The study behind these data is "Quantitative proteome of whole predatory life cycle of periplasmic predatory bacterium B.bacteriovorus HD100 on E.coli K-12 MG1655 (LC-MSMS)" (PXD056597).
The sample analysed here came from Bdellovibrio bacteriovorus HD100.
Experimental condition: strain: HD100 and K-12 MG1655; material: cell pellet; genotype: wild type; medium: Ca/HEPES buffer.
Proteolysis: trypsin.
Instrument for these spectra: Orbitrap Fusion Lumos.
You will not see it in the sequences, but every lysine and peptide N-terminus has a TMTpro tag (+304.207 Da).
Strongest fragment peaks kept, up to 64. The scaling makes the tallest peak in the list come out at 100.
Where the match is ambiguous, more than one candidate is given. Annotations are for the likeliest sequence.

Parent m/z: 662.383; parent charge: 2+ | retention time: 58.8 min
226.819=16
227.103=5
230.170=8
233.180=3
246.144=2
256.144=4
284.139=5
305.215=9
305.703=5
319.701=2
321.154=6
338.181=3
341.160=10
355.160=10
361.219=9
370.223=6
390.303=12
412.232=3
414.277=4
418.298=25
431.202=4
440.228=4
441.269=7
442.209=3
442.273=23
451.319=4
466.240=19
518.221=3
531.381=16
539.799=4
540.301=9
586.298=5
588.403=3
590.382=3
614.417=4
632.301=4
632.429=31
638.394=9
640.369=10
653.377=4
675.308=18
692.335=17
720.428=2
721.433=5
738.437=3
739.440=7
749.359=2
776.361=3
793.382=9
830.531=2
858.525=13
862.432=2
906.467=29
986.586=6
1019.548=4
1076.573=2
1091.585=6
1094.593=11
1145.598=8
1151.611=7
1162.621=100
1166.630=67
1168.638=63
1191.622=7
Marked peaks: 305.215 [tag ion], 321.154 [y2-NH3], 338.181 [y2], 355.160 [internal PEQ], 390.303 [a1], 418.298 [b1], 466.240 [y3], 518.221 [internal PEQY], 531.381 [b2], 614.417 [b3-H2O], 632.429 [b3], 653.377 [p-H2O^2], 675.308 [y5-NH3], 692.335 [y5], 776.361 [y6-NH3], 793.382 [y6], 830.531 [a5], 858.525 [b5], 906.467 [y7], 986.586 [b6]
Sequence: ILTPEQYR, 50%; LLTPEQYR, 50%
Leucine and isoleucine cannot be told apart here.
Observed mass: 1322.751 Da